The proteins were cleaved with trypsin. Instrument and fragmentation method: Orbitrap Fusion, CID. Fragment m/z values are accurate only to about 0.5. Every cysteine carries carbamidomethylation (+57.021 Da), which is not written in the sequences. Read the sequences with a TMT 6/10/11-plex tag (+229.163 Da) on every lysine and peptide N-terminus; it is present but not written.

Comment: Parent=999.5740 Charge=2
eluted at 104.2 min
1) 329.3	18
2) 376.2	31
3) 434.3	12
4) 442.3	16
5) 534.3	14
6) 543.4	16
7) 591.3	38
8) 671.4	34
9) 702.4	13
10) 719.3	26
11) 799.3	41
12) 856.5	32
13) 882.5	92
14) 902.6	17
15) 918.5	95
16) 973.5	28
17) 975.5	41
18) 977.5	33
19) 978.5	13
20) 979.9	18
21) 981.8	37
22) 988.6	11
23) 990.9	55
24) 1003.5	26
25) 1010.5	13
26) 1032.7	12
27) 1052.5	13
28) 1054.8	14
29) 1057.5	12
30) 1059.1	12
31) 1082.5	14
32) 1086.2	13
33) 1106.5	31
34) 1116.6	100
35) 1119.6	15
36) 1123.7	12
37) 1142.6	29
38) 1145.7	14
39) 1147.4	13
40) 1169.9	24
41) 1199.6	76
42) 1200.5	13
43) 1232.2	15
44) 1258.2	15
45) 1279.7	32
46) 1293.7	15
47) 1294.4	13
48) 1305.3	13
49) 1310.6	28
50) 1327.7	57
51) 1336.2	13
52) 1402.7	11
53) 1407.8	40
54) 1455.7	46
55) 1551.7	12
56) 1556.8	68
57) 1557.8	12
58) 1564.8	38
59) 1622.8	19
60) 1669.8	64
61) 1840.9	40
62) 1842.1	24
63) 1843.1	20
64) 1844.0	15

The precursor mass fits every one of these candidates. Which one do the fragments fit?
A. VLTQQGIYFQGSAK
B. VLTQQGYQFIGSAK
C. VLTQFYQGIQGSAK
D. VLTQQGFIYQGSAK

It's D: VLTQQGFIYQGSAK. b and y ions matched to peaks: 20 for A, 21 for B, 17 for C and 23 for D.

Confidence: near certain
Peaks accounted for: 329.3 [b1]; 376.2 [y1]; 442.3 [b2]; 534.3 [y3]; 543.4 [b3]; 591.3 [y4]; 671.4 [b4]; 702.4 [y5-NH3]; 719.3 [y5]; 799.3 [b5]; 856.5 [b6]; 882.5 [y6]; 990.9 [prec-H2O++]; 1003.5 [b7]; 1116.6 [b8]; 1142.6 [y8]; 1199.6 [y9]; 1200.5 [y9 iso1]; 1279.7 [b9]; 1310.6 [y10-NH3]; 1327.7 [y10]; 1407.8 [b10]; 1455.7 [y11]; 1551.7 [b12]; 1556.8 [y12]; 1557.8 [y12 iso1]; 1622.8 [b13]; 1669.8 [y13]